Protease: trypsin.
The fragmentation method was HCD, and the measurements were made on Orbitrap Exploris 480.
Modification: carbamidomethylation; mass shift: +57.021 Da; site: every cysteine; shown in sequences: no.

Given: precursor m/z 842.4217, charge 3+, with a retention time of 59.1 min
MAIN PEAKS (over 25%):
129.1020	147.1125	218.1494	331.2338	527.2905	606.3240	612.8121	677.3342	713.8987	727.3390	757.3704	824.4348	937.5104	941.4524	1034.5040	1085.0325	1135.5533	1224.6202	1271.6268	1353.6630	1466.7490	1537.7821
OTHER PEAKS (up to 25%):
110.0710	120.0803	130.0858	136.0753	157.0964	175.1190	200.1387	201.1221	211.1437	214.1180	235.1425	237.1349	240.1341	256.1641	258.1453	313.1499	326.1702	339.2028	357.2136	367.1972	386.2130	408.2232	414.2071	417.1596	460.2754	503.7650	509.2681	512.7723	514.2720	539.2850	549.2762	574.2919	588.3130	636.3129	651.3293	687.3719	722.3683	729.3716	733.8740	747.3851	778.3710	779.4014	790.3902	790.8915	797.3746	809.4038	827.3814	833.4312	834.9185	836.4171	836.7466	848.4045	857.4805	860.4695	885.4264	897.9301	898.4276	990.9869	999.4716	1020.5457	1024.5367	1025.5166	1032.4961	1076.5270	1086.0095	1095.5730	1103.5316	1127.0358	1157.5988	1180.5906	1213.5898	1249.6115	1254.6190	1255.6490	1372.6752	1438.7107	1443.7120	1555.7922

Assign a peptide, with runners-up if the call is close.
1. VGVTTSVSVDHATPAAFYAHQPNR (99%)

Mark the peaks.
175.1190 (y1), 386.2130 (y3), 514.2720 (y4), 651.3293 (y5), 326.1702 (y5++), 722.3683 (y6), 885.4264 (y7), 1032.4961 (y8), 1103.5316 (y9), 1271.6268 (y11), 636.3129 (y11++), 1372.6752 (y12), 1443.7120 (y13), 790.8915 (y14++), 848.4045 (y15++), 897.9301 (y16++), 941.4524 (y17++), 990.9869 (y18++), 1034.5040 (y19++), 1085.0325 (y20++), 1135.5533 (y21++), 757.3704 (y21+++), 790.3902 (y22+++), 1213.5898 (y23++), 809.4038 (y23+++), 157.0964 (b2), 256.1641 (b3), 357.2136 (b4), 1254.6190 (b13), 747.3851 (b16++), 1025.5166 (y19-H2O++), 1076.5270 (y20-NH3++), 1127.0358 (y21-NH3++), 339.2028 (b4-H2O), 527.2905 (b6-H2O), 129.1020 (a2), 836.4171 (prec-H2O+++), 836.7466 (prec-NH3+++), 240.1341 (PAA internal), 258.1453 (GVT internal), 110.0710 (immonium H), 120.0803 (immonium F), 136.0753 (immonium Y), 898.4276 (y16++ 13C)
Probable second peptide in the scan: AADRIPAEISAEEIAK, 2+, precursor 842.45. Ions: 147.1125 (y1), 218.1494 (y2), 331.2338 (y3), 414.2071 (b4), 460.2754 (y4), 860.4695 (y8), 937.5104 (b9), 1024.5367 (b10), 1095.5730 (b11), 1157.5988 (y11), 1224.6202 (b12), 1353.6630 (b13), 1466.7490 (b14), 1537.7821 (b15)